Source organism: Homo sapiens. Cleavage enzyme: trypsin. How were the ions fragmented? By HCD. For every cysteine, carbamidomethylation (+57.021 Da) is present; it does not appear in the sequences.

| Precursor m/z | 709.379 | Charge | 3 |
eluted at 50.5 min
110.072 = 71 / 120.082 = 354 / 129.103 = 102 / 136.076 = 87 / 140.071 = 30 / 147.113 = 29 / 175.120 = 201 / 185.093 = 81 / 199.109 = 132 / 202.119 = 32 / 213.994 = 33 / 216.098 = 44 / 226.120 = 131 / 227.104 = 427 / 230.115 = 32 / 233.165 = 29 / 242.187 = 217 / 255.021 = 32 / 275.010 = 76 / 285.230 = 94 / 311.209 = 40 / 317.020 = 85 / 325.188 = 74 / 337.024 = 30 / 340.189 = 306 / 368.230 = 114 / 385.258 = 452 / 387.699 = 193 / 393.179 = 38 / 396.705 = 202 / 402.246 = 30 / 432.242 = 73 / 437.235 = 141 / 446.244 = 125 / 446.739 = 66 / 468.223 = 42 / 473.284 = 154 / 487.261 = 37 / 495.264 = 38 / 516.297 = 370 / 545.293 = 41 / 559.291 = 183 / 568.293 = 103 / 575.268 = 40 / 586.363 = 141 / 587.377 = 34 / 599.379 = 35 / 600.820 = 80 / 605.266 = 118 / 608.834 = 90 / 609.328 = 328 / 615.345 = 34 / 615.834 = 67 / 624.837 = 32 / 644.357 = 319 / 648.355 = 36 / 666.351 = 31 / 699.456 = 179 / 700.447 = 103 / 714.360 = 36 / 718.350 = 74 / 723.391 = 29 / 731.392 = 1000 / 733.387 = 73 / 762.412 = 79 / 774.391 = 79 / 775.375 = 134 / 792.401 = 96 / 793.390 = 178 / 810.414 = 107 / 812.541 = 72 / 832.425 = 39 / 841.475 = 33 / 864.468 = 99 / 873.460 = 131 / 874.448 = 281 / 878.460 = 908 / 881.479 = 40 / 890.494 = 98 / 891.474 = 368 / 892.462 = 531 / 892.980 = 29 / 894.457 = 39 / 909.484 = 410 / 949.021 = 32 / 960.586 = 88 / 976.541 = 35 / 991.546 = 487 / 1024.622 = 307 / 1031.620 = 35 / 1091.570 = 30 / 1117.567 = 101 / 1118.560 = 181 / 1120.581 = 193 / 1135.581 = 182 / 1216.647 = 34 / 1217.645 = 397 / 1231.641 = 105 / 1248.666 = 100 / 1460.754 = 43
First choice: QTLVSHGSVPQ[Deamidated]LFSQMPIR
ID confidence: 0.99
Theoretical neutral mass: 2125.0990 Da
Bond coverage: 14 of 18
Protein: DNA polymerase eta (POLH, Q9Y253)
Species: Homo sapiens
Observed mass: 2125.115 Da
Order not shown by the fragments: Q1-T2, V4-H6, P17-I18
Interpreted peaks: 175.120 is y1, 385.258 is y3, 516.297 is y4, 644.357 is y5, 731.392 is y6, 878.460 is y7, 991.546 is y8, 1120.581 is y9, 1217.645 is y10, 609.328 is y10²⁺, 1460.754 is y13, 892.462 is y16²⁺, 949.021 is y17²⁺, 230.115 is b2, 666.351 is b6, 723.391 is b7, 810.414 is b8, 909.484 is b9, 1135.581 is b11, 568.293 is b11²⁺, 1248.666 is b12, 624.837 is b12²⁺, 368.230 is y3-NH3, 714.360 is y6-NH3, 600.820 is y10-NH3²⁺, 325.188 is b3-H2O, 648.355 is b6-H2O, 792.401 is b8-H2O, 793.390 is b8-NH3, 396.705 is b8-H2O²⁺, 891.474 is b9-H2O, 446.244 is b9-H2O²⁺, 446.739 is b9-NH3²⁺, 495.264 is b10-NH3²⁺, 1117.567 is b11-H2O, 1118.560 is b11-NH3, 559.291 is b11-H2O²⁺, 1231.641 is b12-NH3, 615.834 is b12-H2O²⁺, 202.119 is a2, 199.109 is int. PQ[Deamidated]-CO, 216.098 is int. SQ, 227.104 is int. PQ[Deamidated], 340.189 is int. PQ[Deamidated]L, 487.261 is int. PQ[Deamidated]LF, 110.072 is imm. H, 120.082 is imm. F